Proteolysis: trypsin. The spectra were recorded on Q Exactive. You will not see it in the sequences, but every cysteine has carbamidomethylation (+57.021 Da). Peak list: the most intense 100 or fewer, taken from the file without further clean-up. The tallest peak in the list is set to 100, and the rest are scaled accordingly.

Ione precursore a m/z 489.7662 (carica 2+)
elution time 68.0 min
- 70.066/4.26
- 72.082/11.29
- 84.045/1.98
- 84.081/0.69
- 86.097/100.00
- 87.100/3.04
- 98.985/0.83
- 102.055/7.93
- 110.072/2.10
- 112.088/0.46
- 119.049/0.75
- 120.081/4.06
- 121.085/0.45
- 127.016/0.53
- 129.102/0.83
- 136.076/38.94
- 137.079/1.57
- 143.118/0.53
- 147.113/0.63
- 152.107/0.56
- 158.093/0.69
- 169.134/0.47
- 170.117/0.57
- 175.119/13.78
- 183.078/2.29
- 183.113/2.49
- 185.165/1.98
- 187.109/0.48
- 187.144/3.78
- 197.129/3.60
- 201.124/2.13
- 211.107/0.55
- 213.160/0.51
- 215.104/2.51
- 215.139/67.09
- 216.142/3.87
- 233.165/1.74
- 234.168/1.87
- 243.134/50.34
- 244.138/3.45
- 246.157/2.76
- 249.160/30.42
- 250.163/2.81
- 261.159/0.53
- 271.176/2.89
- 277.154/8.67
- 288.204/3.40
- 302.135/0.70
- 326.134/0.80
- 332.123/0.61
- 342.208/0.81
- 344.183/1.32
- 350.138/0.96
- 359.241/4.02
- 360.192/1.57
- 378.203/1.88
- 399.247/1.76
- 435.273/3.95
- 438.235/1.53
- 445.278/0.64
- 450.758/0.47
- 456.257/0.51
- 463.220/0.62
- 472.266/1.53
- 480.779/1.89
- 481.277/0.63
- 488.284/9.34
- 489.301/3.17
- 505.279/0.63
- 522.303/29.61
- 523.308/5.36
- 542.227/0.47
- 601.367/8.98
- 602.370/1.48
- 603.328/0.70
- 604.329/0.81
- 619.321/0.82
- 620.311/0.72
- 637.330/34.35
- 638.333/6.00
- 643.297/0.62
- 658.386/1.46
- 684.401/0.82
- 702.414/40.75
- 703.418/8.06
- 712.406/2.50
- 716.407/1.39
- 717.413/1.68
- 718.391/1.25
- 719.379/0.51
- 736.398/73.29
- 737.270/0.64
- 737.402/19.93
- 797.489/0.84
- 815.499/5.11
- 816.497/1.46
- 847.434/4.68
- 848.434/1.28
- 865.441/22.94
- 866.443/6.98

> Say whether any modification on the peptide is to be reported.
No, none.

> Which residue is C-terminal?
R, that is, arginine.

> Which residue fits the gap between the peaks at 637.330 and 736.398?
Subtraction gives 99.068, which matches the residue mass of valine (V) (99.068).

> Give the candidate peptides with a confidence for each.
LEVDSFIR - secure, 99%

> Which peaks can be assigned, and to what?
[(175.119, "y1"), (288.204, "y2"), (435.273, "y3"), (522.303, "y4"), (637.330, "y5"), (736.398, "y6"), (865.441, "y7"), (243.134, "b2"), (158.093, "y1-NH3"), (271.176, "y2-NH3"), (505.279, "y4-NH3"), (619.321, "y5-H2O"), (718.391, "y6-H2O"), (719.379, "y6-NH3"), (360.192, "y6-NH3²⁺"), (847.434, "y7-H2O"), (215.139, "a2"), (187.109, "internal VD-CO"), (215.104, "internal VD"), (233.165, "internal FI-CO"), (261.159, "internal FI"), (302.135, "internal VDS"), (463.220, "internal DSFI"), (72.082, "immonium V"), (84.045, "immonium E-H2O"), (86.097, "immonium L/I"), (102.055, "immonium E"), (112.088, "immonium R-NH3"), (120.081, "immonium F"), (87.100, "immonium L/I 13C"), (121.085, "immonium F 13C"), (216.142, "a2 13C"), (244.138, "b2 13C"), (523.308, "y4 13C"), (638.333, "y5 13C"), (737.402, "y6 13C"), (848.434, "y7-H2O 13C"), (866.443, "y7 13C")]

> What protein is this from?
Protein HflC (LMG27198_26030, A0A9W6GV47, Methylocystis echinoides), residues 88 to 95; it is shared, with other genes numbering 1.